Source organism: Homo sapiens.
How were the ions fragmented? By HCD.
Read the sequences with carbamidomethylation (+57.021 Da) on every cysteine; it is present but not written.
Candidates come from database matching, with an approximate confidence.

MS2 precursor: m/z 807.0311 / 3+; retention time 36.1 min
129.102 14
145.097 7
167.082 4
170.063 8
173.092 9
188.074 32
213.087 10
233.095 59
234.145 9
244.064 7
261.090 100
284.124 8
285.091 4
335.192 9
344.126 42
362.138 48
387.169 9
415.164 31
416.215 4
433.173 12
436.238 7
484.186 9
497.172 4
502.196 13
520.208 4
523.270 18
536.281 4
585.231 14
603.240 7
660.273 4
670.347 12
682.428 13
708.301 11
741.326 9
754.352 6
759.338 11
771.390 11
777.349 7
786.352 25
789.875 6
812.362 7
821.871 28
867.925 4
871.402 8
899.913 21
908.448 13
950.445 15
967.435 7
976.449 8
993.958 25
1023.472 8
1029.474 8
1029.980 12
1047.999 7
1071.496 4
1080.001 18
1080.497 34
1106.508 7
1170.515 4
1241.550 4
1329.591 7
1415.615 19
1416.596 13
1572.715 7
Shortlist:
1) METASTGVAGVSSAM[Oxidation]DHTFSTTSK (high)
Modifications: oxidation on M15; Mass error: +1.5 ppm; Explained intensity: 79%; Protein: Reticulon-1 (RTN1, Q16799); Position in protein: 75-98; Organism: Homo sapiens
Peak assignments: y1-H2O (129.102), int TA-CO (145.097), int TA (173.092), a2 (233.095), y2 (234.145), b2 (261.090), y3 (335.192), b3-H2O (344.126), b3 (362.138), b4-H2O (415.164), b4 (433.173), y4 (436.238), b5-H2O (502.196), b5 (520.208), y5 (523.270), b6-H2O (603.240), b7-H2O (660.273), y6 (670.347), y13++ (708.301), y7-NH3 (754.352), b8-H2O (759.338), y7 (771.390), b8 (777.349), y15++ (786.352), y16-CH4SO++ (789.875), y16++ (821.871), y17++ (871.402), y18++ (899.913), y8 (908.448), y19++ (950.445), y20++ (993.958), y9 (1023.472), y21++ (1029.474), y21++ M+1 (1029.980), y22-CH4SO++ (1047.999), y22-NH3++ (1071.496), y22++ (1080.001), y22++ M+1 (1080.497), y10-CH4SO (1106.508), y10 (1170.515), y11 (1241.550), y13 (1415.615)